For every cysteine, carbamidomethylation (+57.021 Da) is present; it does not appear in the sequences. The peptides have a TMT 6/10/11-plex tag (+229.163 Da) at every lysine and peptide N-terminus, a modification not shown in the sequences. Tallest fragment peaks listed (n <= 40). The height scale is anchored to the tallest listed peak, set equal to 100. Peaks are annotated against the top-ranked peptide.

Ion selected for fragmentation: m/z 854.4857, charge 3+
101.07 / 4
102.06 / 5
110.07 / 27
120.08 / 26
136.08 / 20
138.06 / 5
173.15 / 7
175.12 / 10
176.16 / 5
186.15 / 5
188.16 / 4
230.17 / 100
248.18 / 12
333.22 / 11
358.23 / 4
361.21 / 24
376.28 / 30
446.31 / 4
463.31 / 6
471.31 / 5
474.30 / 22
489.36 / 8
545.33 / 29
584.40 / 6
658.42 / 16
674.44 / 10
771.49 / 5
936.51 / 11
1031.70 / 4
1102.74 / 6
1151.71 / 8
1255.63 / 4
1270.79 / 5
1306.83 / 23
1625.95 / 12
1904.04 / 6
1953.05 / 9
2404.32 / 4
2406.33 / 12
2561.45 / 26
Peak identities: 376.28 = y1; 489.36 = y2; 674.44 = y4; 1031.70 = y5; 1102.74 = y6; 1306.83 = y8; 1625.95 = y11; 1904.04 = y13; 361.21 = b1; 474.30 = b2; 545.33 = b3; 658.42 = b4; 936.51 = b6; 1255.63 = b9; 333.22 = a1; 446.31 = a2; 2561.45 = parent; 101.07 = immonium Q; 120.08 = immonium F; 136.08 = immonium Y; 230.17 = cleaved tag
Assignment: MLAIYDGFDGFAKGQIK
Certainty: 99%
Monoisotopic mass: 2560.4332 Da
Explained intensity: 73%
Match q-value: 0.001
Source protein: ATP-dependent 6-phosphofructokinase, platelet type (PFKP, Q01813)
Position in protein: 443-459
Protein's organism: Homo sapiens
Residues whose order the peaks leave open: Y5-D6, G7-D9, G10-F11, G14-Q15

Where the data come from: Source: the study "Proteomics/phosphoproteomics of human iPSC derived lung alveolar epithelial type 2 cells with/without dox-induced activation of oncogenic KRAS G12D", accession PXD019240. Biological source: Homo sapiens. Sample conditions: strain: iPSC line with NKX2-1 GFP and SFTPC tdTomato reporters; material: iPSC-derived alveolar epithelial type 2 cells; genotype: doxycycline-inducible KRAS G12D in AAVS1; extract: whole proteome; tmt mix: doxycycline vs vehicle. Digestion: trypsin. The instrument was Q Exactive HF-X. Fragment m/z values are singly charged equivalents where a charge could be assigned, and as recorded otherwise.